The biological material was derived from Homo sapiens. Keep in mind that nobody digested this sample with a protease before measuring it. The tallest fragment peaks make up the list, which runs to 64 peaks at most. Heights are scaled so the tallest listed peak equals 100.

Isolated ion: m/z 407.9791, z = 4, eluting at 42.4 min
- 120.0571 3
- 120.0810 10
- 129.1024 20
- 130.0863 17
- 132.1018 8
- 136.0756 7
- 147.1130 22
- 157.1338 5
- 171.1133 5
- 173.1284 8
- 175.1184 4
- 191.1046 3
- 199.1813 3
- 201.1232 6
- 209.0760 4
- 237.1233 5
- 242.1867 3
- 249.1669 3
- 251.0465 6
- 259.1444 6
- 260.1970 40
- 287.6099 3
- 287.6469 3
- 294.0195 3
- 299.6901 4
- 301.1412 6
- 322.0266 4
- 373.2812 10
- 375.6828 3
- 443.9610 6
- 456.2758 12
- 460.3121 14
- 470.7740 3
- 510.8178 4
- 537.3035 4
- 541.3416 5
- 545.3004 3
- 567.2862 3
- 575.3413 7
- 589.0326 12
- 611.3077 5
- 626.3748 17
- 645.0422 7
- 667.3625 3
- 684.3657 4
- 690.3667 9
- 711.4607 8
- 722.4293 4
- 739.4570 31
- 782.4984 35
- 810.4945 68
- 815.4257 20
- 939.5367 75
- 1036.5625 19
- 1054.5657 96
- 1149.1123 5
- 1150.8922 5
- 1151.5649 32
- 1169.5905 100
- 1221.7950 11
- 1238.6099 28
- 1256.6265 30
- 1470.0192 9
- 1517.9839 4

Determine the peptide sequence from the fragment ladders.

Precursor m/z 407.9791 at 4+ works out to 1627.887 Da neutral mass.

y ladder, read from the C-terminal end, beginning with water plus a proton (19.018):
y1 147.1130: +128.0952 = K
y2 260.1970: +113.0840 = L/I
y3 373.2812: +113.0842 = L/I
y4 460.3121: +87.0309 = S
y5 575.3413: +115.0292 = D
y6 690.3667: +115.0254 = D
Spacing between the final y ion and MH+: 938.53 = a stretch that the mass alone does not identify

b ions, from the N-terminus, starting at a proton (1.007):
b ion 626.3748: +625.3675 = a stretch that the mass alone does not identify
b ion 739.4570: +113.0822 = L/I
b ion 810.4945: +71.0375 = A
b ion 939.5367: +129.0422 = E
b ion 1054.5657: +115.0290 = D
b ion 1169.5905: +115.0248 = D
b ion 1256.6265: +87.0360 = S
Gap from the last b ion to MH+ - H2O: 354.26 = a stretch that the mass alone does not identify

Partial sequence: {625.3675}LAEDDSLLK. I and L are not distinguished.

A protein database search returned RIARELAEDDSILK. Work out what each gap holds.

RIARE accounts for the 625.3675 gap (calc. 625.366).
Peptide mass: 1627.889 Da (calculated).

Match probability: 0.99
Ion assignments: b_10 (1169.5905), b_9 (1054.5657), b_8 (939.5367), b_7 (810.4945), y_2 (260.1970), a_7 (782.4984), b_6 (739.4570), b_11 (1256.6265), b_11-H2O (1238.6099), y_1 (147.1130), y_1-H2O (129.1024), b_9-H2O (1036.5625), y_1-NH3 (130.0863), b_5 (626.3748), y_4 (460.3121), y_3 (373.2812), y_6 (690.3667), SI-CO internal (173.1284), a_6 (711.4607), y_5 (575.3413), SI internal (201.1232), b_6-NH3 (722.4293), y_2-H2O (242.1867), b_4^2+ (249.1669)